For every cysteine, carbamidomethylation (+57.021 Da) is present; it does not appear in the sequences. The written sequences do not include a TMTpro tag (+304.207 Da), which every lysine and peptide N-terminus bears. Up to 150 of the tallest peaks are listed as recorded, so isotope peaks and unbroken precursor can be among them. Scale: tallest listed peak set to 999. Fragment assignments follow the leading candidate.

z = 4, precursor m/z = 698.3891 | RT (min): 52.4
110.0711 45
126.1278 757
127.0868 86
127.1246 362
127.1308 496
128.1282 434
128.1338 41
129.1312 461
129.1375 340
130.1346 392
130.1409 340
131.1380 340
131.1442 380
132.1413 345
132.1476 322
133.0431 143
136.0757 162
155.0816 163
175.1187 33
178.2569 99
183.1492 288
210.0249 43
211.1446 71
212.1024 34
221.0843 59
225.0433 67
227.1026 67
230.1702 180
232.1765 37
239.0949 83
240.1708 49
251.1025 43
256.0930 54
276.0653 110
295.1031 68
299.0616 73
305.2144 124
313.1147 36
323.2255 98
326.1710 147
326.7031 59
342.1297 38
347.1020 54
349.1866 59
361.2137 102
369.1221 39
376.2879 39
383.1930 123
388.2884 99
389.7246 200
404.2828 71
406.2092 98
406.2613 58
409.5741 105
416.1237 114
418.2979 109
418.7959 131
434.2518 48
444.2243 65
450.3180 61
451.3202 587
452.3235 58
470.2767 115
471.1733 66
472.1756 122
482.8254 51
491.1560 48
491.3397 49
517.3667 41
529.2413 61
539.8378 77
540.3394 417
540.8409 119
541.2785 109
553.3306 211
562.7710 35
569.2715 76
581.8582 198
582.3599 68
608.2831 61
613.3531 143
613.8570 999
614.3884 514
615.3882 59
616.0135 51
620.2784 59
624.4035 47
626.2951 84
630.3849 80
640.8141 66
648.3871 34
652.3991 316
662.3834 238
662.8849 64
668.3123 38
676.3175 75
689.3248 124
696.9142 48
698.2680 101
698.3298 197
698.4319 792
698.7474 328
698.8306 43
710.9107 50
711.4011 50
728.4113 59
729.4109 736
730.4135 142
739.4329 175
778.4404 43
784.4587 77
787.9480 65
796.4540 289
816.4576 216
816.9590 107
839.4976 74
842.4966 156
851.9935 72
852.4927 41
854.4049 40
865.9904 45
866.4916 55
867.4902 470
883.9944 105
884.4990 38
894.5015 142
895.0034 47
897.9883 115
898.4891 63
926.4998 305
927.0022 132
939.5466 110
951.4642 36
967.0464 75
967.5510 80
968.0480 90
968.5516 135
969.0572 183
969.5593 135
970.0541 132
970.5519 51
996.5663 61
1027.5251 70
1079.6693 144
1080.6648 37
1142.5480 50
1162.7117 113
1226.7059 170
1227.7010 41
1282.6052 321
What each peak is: y1 = 451.3202 | y2 = 614.3884 | y3 = 729.4109 | y4 = 842.4966 | y5 = 939.5466 | y5^2 = 470.2767 | y6 = 996.5663 | b1 = 404.2828 | b2^2 = 418.7959 | b3^2 = 482.8254 | b4 = 1079.6693 | b4^2 = 540.3394 | b5 = 1226.7059 | b5^2 = 613.8570 | b6^2 = 662.3834 | b7^2 = 710.9107 | b9^2 = 787.9480 | b10^2 = 816.4576 | b11^2 = 897.9883 | b12^2 = 926.4998 | y3-H2O = 711.4011 | b5-CH4SO = 1162.7117 | a1 = 376.2879 | internal-PG-CO = 127.0868 | internal-PG = 155.0816 | internal-PI-CO = 183.1492 | internal-PI = 211.1446 | internal-PGG = 212.1024 | internal-PID = 326.1710 | internal-PPPG = 349.1866 | internal-GPID = 383.1930 | internal-PPPGG = 406.2092 | internal-PPGGYG = 529.2413 | internal-PPPGGY = 569.2715 | immonium Y = 136.0757 | cleaved tag = 305.2144 | reporter ion = 126.1278 | reporter ion = 127.1246 | reporter ion = 127.1308 | reporter ion = 128.1282 | reporter ion = 128.1338 | reporter ion = 129.1312 | reporter ion = 129.1375 | reporter ion = 130.1346 | reporter ion = 130.1409 | reporter ion = 131.1380 | reporter ion = 131.1442 | reporter ion = 132.1413 | reporter ion = 132.1476 | y1 13C = 452.3235 | b4^2 13C = 540.8409 | y2 13C = 615.3882 | b6^2 13C = 662.8849 | y3 13C = 730.4135 | b10^2 13C = 816.9590 | b11^2 13C = 898.4891 | b12^2 13C = 927.0022 | b4 13C = 1080.6648 | b5 13C = 1227.7010
Potential peptides:
#1 VKQDM[Oxidation]PPPGGYGPIDYK | 99%
Modifications: oxidation on M5; Matched intensity: 58%; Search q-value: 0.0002; Protein: NADH dehydrogenase [ubiquinone] 1 alpha subcomplex subunit 13 (Ndufa13, Q9ERS2); Position in protein: 6-22; Organism: Mus musculus; Residues whose order the peaks leave open: P8-G9

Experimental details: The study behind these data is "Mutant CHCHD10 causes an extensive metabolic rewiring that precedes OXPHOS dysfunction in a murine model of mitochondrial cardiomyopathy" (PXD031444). Organism(s): Mus musculus. Sample details: material: heart. The protease used was trypsin. Spectra were recorded on Orbitrap Fusion Lumos using HCD fragmentation.